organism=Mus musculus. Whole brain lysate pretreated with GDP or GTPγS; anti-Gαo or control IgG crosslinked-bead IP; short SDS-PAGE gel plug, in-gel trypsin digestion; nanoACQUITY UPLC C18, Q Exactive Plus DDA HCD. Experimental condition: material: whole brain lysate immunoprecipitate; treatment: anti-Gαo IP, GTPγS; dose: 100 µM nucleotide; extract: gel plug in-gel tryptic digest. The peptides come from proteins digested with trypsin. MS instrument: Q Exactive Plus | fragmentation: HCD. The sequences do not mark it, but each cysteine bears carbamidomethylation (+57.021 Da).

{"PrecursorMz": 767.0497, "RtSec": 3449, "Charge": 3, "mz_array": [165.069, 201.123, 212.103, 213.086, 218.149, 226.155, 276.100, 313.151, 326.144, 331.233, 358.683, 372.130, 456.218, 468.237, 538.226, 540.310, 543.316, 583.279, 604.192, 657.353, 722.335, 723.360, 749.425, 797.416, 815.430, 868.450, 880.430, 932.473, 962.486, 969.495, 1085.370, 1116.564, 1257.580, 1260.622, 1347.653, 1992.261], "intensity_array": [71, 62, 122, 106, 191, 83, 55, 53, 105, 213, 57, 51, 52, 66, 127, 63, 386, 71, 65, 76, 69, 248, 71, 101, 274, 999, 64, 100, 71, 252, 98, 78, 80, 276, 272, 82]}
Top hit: KPNTVSTSHSGSFTPNNPDLAK - firm
Mods: none; Formula: C98H155N29O35; Theoretical neutral mass: 2298.1240 Da; Bond coverage: 12 of 21; From protein: Rap1 GTPase-activating protein 1 (Rap1gap, A2ALS5); Order taken from the database: K1-P2, N3-V5, S6-S8, G11-S12, P15-N16, P18-D19, A21-K22
Interpreted peaks: y8 (868.450), y5 (543.316), y12 (1260.622), b8 (815.430), y13 (1347.653), y9 (969.495), y3 (331.233), y2 (218.149), internal PNNPD (538.226), internal PN (212.103), internal PD (213.086), internal TSH (326.144), b8-18 (797.416), b2 (226.155), y10 (1116.564), y6 (657.353), b12-18^2+ (583.279), b9-17^2+ (468.237), b5 (540.310), y2-17 (201.123), internal PNT (313.151)